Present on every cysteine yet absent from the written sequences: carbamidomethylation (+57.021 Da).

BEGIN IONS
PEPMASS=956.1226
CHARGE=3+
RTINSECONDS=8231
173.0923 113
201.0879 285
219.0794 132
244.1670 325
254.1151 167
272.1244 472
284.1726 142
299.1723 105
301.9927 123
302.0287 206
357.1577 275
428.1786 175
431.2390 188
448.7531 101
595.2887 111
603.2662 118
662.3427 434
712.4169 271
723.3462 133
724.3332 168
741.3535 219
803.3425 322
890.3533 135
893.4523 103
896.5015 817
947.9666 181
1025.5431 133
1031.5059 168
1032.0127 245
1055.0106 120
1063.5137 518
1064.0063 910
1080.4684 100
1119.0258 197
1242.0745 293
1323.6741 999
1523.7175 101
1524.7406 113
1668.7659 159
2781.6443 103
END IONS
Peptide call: EAALNNQPMQVM(+15.99)AEPSNEPSPALFHK [0.65] / EAALNNQPM(+15.99)QVMAEPSNEPSPALFHK [0.25]
Protein match: Histone-lysine N-methyltransferase SMYD1 (SMYD1, Q8NB12)
Organism: Homo sapiens
Observed mass: 2865.346 Da
Peak annotations (best match):
  173.0923 a2+
  201.0879 b2+
  219.0794 internal-M(+15.99)A
  254.1151 b3-H2O+
  272.1244 b3+
  284.1726 y2+
  299.1723 internal-ALN
  357.1577 internal-QPM
  428.1786 internal-EPSN
  431.2390 y3+
  448.7531 y8++
  595.2887 b6-H2O+
  603.2662 internal-PMQVM(+15.99)
  662.3427 y12++
  712.4169 y6+
  723.3462 b7-H2O+
  724.3332 b7-NH3+
  741.3535 b7+
  896.5015 y8+
  1025.5431 y9+
  1031.5059 y19-CH4SO++
  1032.0127 y19-CH4SO++ 13C
  1063.5137 y19++
  1064.0063 y19++ 13C
  1119.0258 y20-NH3++
  1323.6741 y12+

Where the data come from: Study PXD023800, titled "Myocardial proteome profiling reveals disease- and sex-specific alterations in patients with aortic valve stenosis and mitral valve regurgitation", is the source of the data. Sampled organism(s): Homo sapiens. The digesting enzyme was trypsin. Fragmentation method: HCD.